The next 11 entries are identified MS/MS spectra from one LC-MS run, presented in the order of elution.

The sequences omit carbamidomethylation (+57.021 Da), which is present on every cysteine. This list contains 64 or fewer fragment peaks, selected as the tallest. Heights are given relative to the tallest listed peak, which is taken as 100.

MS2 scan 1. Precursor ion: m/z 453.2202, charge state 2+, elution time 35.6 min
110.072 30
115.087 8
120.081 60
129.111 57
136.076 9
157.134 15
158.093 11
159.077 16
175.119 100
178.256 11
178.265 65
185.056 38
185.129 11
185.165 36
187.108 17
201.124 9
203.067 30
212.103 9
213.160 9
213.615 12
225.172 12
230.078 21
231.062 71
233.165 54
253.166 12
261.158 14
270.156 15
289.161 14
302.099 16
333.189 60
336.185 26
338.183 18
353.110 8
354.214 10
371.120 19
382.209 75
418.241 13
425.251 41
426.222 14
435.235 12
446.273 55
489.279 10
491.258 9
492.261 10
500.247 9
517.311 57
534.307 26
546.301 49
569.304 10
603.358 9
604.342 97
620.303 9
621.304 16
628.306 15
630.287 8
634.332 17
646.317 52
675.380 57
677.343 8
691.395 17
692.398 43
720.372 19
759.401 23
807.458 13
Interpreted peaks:
175.119,y1 +R
333.189,y3 +GT
446.273,y4 +I
517.311,y5 +A
604.342,y6 +S
675.380,y7 +A
231.062,b2 +DD
302.099,b3 +A
158.093,y1-NH3
371.120,b4-H2O
203.067,a2
Sequence: DDASAIGTR
Reliability: 0.99
Precursor mass error: +0.9 ppm
Protein: DNA helicase protein (RHE_PF00102, Q2JZJ1)
Precursor neutral mass: 904.426 Da
Residues the ladder does not order: G7-T8

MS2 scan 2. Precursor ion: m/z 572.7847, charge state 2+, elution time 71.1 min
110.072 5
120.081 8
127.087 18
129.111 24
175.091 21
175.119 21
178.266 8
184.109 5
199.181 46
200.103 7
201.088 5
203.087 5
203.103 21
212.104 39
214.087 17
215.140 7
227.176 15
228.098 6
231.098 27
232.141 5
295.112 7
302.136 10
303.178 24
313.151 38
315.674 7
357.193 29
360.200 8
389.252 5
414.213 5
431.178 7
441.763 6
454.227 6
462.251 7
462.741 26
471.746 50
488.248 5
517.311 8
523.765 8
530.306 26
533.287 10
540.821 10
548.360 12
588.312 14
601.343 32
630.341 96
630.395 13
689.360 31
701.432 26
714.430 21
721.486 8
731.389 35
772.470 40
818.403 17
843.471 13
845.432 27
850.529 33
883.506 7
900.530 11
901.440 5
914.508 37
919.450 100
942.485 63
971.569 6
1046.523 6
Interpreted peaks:
175.119,y1 +R
232.141,y2 +G
462.251,y4 +MV
533.287,y5 +A
630.341,y6 +P
315.674,y6^2
731.389,y7 +T
845.432,y8 +N
942.485,y9 +P
471.746,y9^2
203.087,b2 +AM
357.193,y7-H2O^2
414.213,y8-H2O^2
462.741,y9-H2O^2
175.091,a2
313.151,int. PNT
Sequence: AMPNTPAMVGR
Reliability: 0.99
Precursor mass error: +1.7 ppm
Protein: Pyrroline-5-carboxylate reductase (proC, Q2K5V4)
Precursor neutral mass: 1143.555 Da
Residues the ladder does not order: A1-M2, M8-V9
Further peaks fit a co-eluting peptide: TEAELAGIANR (2+, m/z 572.80): b2 231.098, b3 302.136, y3 360.200, b4 431.178, y5 530.306, y6 601.343, y7 714.430, y8 843.471, y9 914.508

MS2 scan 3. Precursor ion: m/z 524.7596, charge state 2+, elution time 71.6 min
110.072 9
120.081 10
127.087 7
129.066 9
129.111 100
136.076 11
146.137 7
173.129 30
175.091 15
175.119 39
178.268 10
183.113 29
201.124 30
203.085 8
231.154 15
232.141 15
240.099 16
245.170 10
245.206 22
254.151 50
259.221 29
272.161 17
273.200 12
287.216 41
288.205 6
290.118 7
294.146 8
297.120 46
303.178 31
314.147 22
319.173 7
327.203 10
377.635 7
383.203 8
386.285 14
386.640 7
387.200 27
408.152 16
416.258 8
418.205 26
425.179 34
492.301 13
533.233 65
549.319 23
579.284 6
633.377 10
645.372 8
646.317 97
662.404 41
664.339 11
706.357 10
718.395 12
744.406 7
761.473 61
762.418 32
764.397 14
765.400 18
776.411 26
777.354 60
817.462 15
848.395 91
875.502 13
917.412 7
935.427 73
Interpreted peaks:
175.119,y1 +R
232.141,y2 +G
303.178,y3 +A
418.205,y4 +D
533.233,y5 +D
646.317,y6 +L
777.354,y7 +M
848.395,y8 +A
935.427,y9 +S
201.124,b2 +LS
272.161,b3 +A
917.412,y9-H2O
183.113,b2-H2O
254.151,b3-H2O
173.129,a2
129.066,int. AG
175.091,int. AM-CO
203.085,int. AM
290.118,int. SAM
Sequence: LSAMLDDAGR
Reliability: 0.99
Precursor mass error: +2.6 ppm
Protein: Glucosyltransferase protein (RHE_CH01521, Q2KA12)
Precursor neutral mass: 1047.505 Da
Residues the ladder does not order: none

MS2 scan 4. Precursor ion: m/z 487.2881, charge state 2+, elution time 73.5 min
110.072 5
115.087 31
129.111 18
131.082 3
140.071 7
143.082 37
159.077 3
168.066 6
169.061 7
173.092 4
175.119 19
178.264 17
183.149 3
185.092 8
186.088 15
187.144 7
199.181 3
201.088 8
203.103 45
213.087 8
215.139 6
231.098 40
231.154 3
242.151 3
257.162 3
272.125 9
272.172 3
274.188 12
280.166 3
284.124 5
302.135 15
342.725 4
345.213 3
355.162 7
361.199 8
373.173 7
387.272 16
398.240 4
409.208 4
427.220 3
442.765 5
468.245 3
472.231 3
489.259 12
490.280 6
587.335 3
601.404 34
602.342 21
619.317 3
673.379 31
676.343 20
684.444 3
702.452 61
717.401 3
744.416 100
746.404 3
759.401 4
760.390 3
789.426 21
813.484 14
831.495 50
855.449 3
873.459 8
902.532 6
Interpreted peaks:
175.119,y1 +R
274.188,y2 +V
387.272,y3 +I
601.404,y5 +LT
702.452,y6 +T
831.495,y7 +E
902.532,y8 +A
143.082,b2 +AA
272.125,b3 +E
373.173,b4 +T
257.162,y2-NH3
684.444,y6-H2O
342.725,y6-H2O^2
813.484,y7-H2O
442.765,y8-H2O^2
355.162,b4-H2O
468.245,b5-H2O
115.087,a2
284.124,int. AET-H2O
302.135,int. AET
Sequence: AAETLTIVR
Reliability: 0.99
Precursor mass error: +1.3 ppm
Protein: Exodeoxyribonuclease V alpha subunit protein (recD, Q2K6J6)
Precursor neutral mass: 972.562 Da
Residues the ladder does not order: L5-T6

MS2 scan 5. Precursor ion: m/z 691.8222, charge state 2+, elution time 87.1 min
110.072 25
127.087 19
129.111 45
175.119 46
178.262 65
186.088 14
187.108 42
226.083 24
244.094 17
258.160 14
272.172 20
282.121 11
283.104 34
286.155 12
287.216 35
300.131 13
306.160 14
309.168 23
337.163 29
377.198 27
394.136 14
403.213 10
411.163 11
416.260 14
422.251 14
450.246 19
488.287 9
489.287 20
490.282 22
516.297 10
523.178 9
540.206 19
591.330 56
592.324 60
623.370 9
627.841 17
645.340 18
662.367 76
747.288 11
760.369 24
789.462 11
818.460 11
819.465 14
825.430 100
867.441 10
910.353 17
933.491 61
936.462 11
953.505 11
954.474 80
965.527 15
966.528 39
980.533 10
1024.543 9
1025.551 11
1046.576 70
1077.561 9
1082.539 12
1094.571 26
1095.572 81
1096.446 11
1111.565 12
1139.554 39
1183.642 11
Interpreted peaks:
175.119,y1 +R
306.160,y2 +M
377.198,y3 +A
490.282,y4 +L
591.330,y5 +T
662.367,y6 +A
825.430,y7 +Y
954.474,y8 +E
1082.539,y9 +Q
1139.554,y10 +G
244.094,b2 +EN
645.340,y6-NH3
936.462,y8-H2O
226.083,b2-H2O
283.104,b3-H2O
411.163,b4-H2O
540.206,b5-H2O
300.131,int. NGQ
Sequence: ENGQEYATLAMR
Reliability: 0.99
Precursor mass error: +0.2 ppm
Protein: Hypothetical conserved protein (RHE_PB00141, Q2K269)
Precursor neutral mass: 1381.630 Da
Residues the ladder does not order: E1-N2

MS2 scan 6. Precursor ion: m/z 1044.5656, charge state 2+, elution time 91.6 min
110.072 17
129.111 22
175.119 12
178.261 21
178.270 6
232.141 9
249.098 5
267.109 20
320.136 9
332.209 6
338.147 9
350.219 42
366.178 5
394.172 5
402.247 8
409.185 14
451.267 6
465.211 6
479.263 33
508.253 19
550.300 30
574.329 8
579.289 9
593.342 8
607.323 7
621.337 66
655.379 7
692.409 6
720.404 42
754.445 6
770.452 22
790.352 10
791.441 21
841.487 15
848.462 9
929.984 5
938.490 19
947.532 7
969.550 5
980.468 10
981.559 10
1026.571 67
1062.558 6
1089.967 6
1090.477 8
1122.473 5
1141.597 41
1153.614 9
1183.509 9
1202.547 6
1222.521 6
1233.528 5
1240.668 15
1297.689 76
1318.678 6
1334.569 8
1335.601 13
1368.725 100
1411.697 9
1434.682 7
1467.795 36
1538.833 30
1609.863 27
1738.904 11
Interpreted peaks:
175.119,y1 +R
232.141,y2 +G
402.247,y4 +AV
574.329,y6 +TA
770.452,y8 +PV
841.487,y9 +A
969.550,y10 +Q
1026.571,y11 +G
1141.597,y12 +D
1240.668,y13 +V
1297.689,y14 +G
1368.725,y15 +A
1467.795,y16 +V
1538.833,y17 +A
1609.863,y18 +A
1738.904,y19 +E
938.490,y20^2 +H
350.219,b3 +IVH
479.263,b4 +E
550.300,b5 +A
621.337,b6 +A
720.404,b7 +V
791.441,b8 +A
848.462,b9 +G
947.532,b10 +V
1062.558,b11 +D
1318.678,b14 +GQA
929.984,y20-NH3^2
332.209,b3-H2O
451.267,a4
593.342,a6
692.409,a7
249.098,int. HE-H2O
267.109,int. HE
320.136,int. HEA-H2O
338.147,int. HEA
366.178,int. VHE
409.185,int. HEAA
110.072,Imm-H
Sequence: IVHEAAVAGVDGQAPVTAAVGR
Reliability: 0.99
Precursor mass error: +2.1 ppm
Protein: Dihydrodipicolinate synthase protein (dapAf2, Q2JZ58)
Precursor neutral mass: 2087.117 Da
Residues the ladder does not order: I1-V2, P15-V16, T17-A18, A19-V20

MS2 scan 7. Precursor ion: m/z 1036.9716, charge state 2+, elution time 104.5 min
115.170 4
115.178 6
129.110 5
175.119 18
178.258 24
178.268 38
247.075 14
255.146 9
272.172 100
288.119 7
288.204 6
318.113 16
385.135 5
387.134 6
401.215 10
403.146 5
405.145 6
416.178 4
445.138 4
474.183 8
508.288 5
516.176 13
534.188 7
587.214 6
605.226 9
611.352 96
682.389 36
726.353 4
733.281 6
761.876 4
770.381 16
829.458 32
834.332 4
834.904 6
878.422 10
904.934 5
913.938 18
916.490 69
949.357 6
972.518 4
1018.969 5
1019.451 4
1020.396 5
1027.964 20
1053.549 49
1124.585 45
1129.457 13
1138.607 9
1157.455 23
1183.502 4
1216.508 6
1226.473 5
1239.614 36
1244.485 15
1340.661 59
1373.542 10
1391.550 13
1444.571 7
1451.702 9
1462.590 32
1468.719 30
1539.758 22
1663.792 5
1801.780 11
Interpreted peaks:
175.119,y1 +R
272.172,y2 +P
401.215,y3 +E
611.352,y5 +PL
682.389,y6 +A
829.458,y7 +F
916.490,y8 +S
1053.549,y9 +H
1124.585,y10 +A
1239.614,y11 +D
1340.661,y12 +T
1468.719,y13 +Q
1539.758,y14 +A
770.381,y14^2
834.904,y15^2 +E
878.422,y16^2 +S
913.938,y17^2 +A
247.075,b2 +MD
318.113,b3 +A
405.145,b4 +S
534.188,b5 +E
605.226,b6 +A
733.281,b7 +Q
834.332,b8 +T
949.357,b9 +D
1020.396,b10 +A
1157.455,b11 +H
1244.485,b12 +S
1391.550,b13 +F
1462.590,b14 +A
1801.780,b17 +PLE
255.146,y2-NH3
1451.702,y13-NH3
726.353,y13-NH3^2
761.876,y14-NH3^2
904.934,y17-H2O^2
387.134,b4-H2O
516.176,b5-H2O
587.214,b6-H2O
1226.473,b12-H2O
1373.542,b13-H2O
1444.571,b14-H2O
1129.457,a11
1027.964,precursor-H2O^2
288.119,int. ASE
403.146,int. DASE
416.178,int. SEAQ
Sequence: MDASEAQTDAHSFAPLEPR
Reliability: 0.99
Precursor mass error: +0.8 ppm
Protein: Catalase-peroxidase (katG, Q2JZT8)
Precursor neutral mass: 2071.929 Da
Residues the ladder does not order: M1-D2, P15-L16

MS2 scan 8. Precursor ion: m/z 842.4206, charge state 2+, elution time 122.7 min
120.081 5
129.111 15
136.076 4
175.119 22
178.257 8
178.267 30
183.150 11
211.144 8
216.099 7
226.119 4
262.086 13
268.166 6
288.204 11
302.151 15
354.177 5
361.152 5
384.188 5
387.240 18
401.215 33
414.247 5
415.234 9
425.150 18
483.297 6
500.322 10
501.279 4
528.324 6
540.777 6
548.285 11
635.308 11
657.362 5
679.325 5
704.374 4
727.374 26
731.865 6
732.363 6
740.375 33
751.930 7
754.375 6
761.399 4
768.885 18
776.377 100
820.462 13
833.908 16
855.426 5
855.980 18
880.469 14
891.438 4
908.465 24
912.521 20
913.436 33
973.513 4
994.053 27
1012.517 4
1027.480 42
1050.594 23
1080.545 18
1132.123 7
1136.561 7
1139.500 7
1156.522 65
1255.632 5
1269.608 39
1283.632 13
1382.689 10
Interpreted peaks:
175.119,y1 +R
401.215,y3 +PE
548.285,y4 +F
679.325,y5 +M
776.377,y6 +P
913.436,y7 +H
1027.480,y8 +N
1156.522,y9 +E
1269.608,y10 +L
635.308,y10^2
1382.689,y11 +L
740.375,y12^2 +P
768.885,y13^2 +G
302.151,b3 +FGP
415.234,b4 +L
528.324,b5 +L
657.362,b6 +E
908.465,b8 +NH
1136.561,b10 +PM
1283.632,b11 +F
384.188,y3-NH3
1139.500,y9-NH3
731.865,y12-NH3^2
754.375,b7-NH3
891.438,b8-NH3
387.240,a4
500.322,a5
880.469,a8
1255.632,a11
833.908,precursor-NH3^2
183.150,int. PL-CO
211.144,int. PL
268.166,int. GPL
704.374,int. PLLENH
120.081,Imm-F
732.363,y12-NH3^2 isotope
Sequence: FGPLLENHPMFPER
Reliability: 0.99
Precursor mass error: +1.6 ppm
Protein: Diaminopimelate epimerase (dapF, Q2K386)
Precursor neutral mass: 1682.827 Da
Residues the ladder does not order: P12-E13

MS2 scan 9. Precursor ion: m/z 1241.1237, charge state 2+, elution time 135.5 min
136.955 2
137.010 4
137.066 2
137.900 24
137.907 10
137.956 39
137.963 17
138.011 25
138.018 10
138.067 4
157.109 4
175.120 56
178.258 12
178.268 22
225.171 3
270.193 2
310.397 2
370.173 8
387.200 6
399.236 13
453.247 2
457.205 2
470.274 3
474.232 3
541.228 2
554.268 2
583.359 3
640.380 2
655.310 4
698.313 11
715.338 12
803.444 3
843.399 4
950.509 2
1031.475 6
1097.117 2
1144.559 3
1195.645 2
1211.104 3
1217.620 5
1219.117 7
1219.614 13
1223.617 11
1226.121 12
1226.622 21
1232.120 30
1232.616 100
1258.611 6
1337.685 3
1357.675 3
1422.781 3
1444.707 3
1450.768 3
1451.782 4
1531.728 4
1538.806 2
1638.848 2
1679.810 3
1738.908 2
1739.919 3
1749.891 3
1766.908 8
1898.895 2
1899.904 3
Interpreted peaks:
175.120,y1 +R
387.200,y3 +PD
474.232,y4 +S
715.338,y7 +PGS
843.399,y8 +Q
1031.475,y10 +ST
1144.559,y11 +I
1258.611,y12 +N
1357.675,y13 +V
1444.707,y14 +S
1531.728,y15 +S
1898.895,y18 +GYF
270.193,b2 +RL
399.236,b3 +E
470.274,b4 +A
583.359,b5 +L
640.380,b6 +G
803.444,b7 +Y
950.509,b8 +F
1337.685,b12
1450.768,b13 +I
1638.848,b15 +ST
1766.908,b16 +Q
157.109,y1-H2O
370.173,y3-NH3
457.205,y4-NH3
698.313,y7-NH3
453.247,b4-NH3
1749.891,b16-NH3
1422.781,a13
1738.908,a16
1232.120,precursor-H2O^2
1232.616,precursor-NH3^2
541.228,int. PGSSPD
1451.782,b13 isotope
1739.919,a16 isotope
1899.904,y18 isotope
Sequence: RLEALGYFSSVNISTQPGSSPDR
Reliability: 0.99
Precursor mass error: +1.3 ppm
Protein: Outer membrane protein assembly factor BamA (omp1, Q2K8Y0)
Precursor neutral mass: 2480.233 Da
Residues the ladder does not order: R1-L2, S14-T15, P17-S19, P21-D22

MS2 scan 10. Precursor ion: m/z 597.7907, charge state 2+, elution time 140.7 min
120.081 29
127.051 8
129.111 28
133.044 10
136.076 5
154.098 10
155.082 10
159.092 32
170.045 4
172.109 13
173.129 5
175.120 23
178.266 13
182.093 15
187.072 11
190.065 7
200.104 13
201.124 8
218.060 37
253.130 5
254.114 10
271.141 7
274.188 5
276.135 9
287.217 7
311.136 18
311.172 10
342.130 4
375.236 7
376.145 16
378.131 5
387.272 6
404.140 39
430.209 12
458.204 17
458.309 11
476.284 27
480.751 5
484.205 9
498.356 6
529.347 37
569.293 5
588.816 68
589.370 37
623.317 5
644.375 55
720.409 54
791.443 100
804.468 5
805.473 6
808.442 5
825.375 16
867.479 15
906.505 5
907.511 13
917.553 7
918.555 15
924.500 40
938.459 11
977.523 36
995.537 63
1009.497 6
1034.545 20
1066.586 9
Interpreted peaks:
175.120,y1 +R
274.188,y2 +V
387.272,y3 +L
458.309,y4 +A
529.347,y5 +A
644.375,y6 +D
791.443,y7 +F
977.523,y8 +W
1034.545,y9 +G
218.060,b2 +CG
404.140,b3 +W
480.751,y8-NH3^2
133.044,a1
190.065,a2
376.145,a3
187.072,int. DA
120.081,Imm-F
159.092,Imm-W
Sequence: CGWFDAALVR
Reliability: 0.99
Precursor mass error: +1.4 ppm
Protein: Adenylosuccinate synthetase (purA, Q2K4X9)
Precursor neutral mass: 1193.567 Da
Residues the ladder does not order: none

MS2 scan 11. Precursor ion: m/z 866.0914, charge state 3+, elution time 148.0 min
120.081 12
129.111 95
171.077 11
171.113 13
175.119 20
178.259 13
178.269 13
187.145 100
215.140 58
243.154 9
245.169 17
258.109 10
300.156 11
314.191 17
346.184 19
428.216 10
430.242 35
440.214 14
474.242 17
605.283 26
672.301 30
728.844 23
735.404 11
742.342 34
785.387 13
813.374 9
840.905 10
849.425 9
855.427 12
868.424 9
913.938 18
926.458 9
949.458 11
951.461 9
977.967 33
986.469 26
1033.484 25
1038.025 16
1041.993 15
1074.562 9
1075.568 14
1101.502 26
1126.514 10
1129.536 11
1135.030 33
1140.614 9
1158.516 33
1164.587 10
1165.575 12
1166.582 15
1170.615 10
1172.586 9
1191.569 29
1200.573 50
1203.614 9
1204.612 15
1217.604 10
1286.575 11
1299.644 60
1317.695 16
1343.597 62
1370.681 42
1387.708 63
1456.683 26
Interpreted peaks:
175.119,y1 +R
346.184,y4 +GGG
474.242,y5 +Q
605.283,y6 +M
742.342,y7 +H
855.427,y8 +L
428.216,y8^2
986.469,y9 +M
1101.502,y10 +D
1158.516,y11 +G
1286.575,y12 +Q
1343.597,y13 +G
672.301,y13^2
1456.683,y14 +L
728.844,y14^2
785.387,y15^2 +L
913.938,y17^2 +EQ
949.458,y18^2 +A
977.967,y19^2 +G
1041.993,y20^2 +Q
1135.030,y22^2 +GE
1191.569,y23^2 +L
215.140,b2 +TI
840.905,y16-NH3^2
1033.484,y20-NH3^2
1126.514,y22-NH3^2
187.145,a2
171.113,int. LG
258.109,int. EQ
300.156,int. LGE
Sequence: TILGEQGAEQLLGQGDMLHMQGGGR
Reliability: 0.99
Precursor mass error: -0.4 ppm
Protein: Cell division protein (ftsK1, Q2KDV9)
Precursor neutral mass: 2595.252 Da
Residues the ladder does not order: T1-I2, G4-E5, E9-Q10

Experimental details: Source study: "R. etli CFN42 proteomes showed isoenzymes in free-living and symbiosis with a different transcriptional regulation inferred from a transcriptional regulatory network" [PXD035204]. Taxonomy: Rhizobium etli CFN 42. The sample: strain: CFN42; material: free-living cells; setting: free-living culture; time: 6 h growth; medium: minimal medium with ammonium chloride and succinate. The peptides result from digestion with trypsin. How were the spectra acquired? On LTQ, using HCD.